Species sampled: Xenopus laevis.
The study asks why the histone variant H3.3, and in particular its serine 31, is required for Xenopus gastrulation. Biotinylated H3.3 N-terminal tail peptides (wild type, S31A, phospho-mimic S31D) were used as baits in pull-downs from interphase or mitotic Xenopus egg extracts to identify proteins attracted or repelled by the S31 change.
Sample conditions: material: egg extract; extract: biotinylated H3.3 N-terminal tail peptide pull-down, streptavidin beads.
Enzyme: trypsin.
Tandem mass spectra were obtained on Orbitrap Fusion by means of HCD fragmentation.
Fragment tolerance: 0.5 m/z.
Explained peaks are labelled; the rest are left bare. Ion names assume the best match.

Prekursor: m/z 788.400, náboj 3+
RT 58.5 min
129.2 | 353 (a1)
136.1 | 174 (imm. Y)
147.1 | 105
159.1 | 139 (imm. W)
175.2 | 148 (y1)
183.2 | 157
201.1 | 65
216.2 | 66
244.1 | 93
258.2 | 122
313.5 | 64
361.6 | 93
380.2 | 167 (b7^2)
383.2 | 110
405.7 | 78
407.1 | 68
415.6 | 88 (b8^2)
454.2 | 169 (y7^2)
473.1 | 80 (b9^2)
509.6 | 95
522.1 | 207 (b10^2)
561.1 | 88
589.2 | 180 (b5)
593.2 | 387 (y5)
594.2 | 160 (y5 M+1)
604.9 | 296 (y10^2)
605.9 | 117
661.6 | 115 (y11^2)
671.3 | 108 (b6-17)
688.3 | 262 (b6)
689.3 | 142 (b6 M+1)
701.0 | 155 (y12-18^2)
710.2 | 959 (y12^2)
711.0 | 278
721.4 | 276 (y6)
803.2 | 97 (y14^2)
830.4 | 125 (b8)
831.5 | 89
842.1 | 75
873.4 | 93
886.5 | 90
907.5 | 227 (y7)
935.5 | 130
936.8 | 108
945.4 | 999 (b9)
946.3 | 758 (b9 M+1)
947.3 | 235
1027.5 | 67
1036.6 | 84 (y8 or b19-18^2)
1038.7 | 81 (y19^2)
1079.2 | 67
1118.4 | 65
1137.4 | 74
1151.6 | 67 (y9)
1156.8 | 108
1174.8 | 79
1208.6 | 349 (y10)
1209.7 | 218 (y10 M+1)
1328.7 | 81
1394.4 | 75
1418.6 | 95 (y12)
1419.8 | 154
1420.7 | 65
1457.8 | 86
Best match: RMATEVAADPLGDEWKGYVVR, probability 99%
Molecular formula: C104H163N29O32S; Calculated monoisotopic mass: 2362.1740 Da; Bond coverage: 13 of 20; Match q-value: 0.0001; Protein: Small ribosomal subunit protein eS6 (rps6, P39017); Species: Xenopus laevis; Measured neutral mass: 2362.178 Da; Residues the ladder does not order: R1-M2, A3-E5, D13-E14, G17-V20